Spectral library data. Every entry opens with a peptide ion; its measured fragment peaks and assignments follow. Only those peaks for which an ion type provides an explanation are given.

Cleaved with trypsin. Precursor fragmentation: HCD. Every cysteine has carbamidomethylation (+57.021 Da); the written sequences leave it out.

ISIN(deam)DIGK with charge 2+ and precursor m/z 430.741
129.10   999 y1-H2O, 147.11   834 y1, 747.39   816 y7, 173.13   809 a2, 547.27   614 y5,
130.09   472 y1-NH3, 201.12   463 b2, 317.22   375 y3, 660.36   368 y6, 204.13   338 y2,
344.15   138 IN(deam)D internal, 183.11   116 b2-H2O
Match confidence: 98%